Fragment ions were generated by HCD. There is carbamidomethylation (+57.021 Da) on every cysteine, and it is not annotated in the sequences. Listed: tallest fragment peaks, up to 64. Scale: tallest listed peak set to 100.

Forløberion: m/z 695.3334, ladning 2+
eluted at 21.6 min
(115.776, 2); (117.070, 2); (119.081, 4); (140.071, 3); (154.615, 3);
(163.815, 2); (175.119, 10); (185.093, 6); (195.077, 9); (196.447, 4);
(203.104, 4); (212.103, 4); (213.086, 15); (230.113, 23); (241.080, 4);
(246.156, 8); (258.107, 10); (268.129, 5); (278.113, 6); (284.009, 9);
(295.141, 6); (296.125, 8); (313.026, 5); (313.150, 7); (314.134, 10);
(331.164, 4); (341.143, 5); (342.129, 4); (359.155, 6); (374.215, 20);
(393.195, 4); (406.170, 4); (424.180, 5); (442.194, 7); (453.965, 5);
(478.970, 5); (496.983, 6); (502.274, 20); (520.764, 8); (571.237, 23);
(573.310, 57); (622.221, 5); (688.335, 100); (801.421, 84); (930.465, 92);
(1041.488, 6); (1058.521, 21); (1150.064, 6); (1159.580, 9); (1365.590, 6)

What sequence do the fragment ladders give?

A precursor at m/z 695.3334 with charge 2+ means a neutral mass of 1388.652 Da.

y ions in order from the C-terminus, measured from water plus a proton (19.018):
y1 175.119: +156.101 = R
y2 246.156: +71.037 = A
y3 374.215: +128.059 = Q
y4 502.274: +128.059 = Q
y5 573.310: +71.036 = A
y6 688.335: +115.025 = D
y7 801.421: +113.086 = L/I
y8 930.465: +129.044 = E
y9 1058.521: +128.056 = Q
y10 1159.580: +101.059 = T
Last y -> MH+ (whole peptide): 230.08 = a gap (could be E + T, in either order)

That gives <gap 230.08>TQELDAQQAR; these steps do not settle the rest. I and L are not distinguished.

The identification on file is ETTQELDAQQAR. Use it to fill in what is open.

230.08 = ET (calculated 230.090)
Peptide mass: 1388.653 Da (calculated).

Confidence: secure, 99%
Matched peaks: 175.12 [y1]; 246.16 [y2]; 374.22 [y3]; 502.27 [y4]; 573.31 [y5]; 688.34 [y6]; 801.42 [y7]; 930.47 [y8]; 1058.52 [y9]; 1159.58 [y10]; 1041.49 [y9-NH3]; 520.76 [y9-H2O++]; 213.09 [b2-H2O]; 314.13 [b3-H2O]; 442.19 [b4-H2O]; 571.24 [b5-H2O]; 203.10 [a2]; 212.10 [internal TQ-H2O]; 230.11 [internal TQ]; 258.11 [internal QE]; 341.14 [internal TQE-H2O]; 359.16 [internal TQE]